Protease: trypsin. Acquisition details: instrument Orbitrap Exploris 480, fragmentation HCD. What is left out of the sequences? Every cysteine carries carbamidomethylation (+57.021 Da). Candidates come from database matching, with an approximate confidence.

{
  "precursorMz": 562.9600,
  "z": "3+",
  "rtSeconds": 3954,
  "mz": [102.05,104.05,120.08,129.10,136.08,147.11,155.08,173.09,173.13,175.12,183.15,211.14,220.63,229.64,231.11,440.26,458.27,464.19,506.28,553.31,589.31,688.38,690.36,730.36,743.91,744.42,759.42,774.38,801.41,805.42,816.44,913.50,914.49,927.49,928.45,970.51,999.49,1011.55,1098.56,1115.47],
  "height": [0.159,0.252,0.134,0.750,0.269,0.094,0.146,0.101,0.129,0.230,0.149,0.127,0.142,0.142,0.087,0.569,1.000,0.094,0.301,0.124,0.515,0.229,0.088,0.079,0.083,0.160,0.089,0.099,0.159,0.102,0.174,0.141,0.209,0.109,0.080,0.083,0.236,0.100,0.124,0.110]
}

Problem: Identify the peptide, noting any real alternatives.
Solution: VKPDNYGPGAVMPSVR - high

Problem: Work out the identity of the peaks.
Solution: M immonium = 104.05, Y immonium = 136.08, internal GP = 155.08, y1 = 175.12, b2-NH3 = 211.14, y4-H2O(2+) = 220.63, y4(2+) = 229.64, internal VM = 231.11, y4-H2O = 440.26, y4 = 458.27, y5 = 589.31, y6 = 688.38, y14(2+) = 730.36, y7 = 759.42, b7 = 774.38, y8 = 816.44, y9 = 913.50, b9 = 928.45, y10 = 970.51, b10 = 999.49, b11 = 1098.56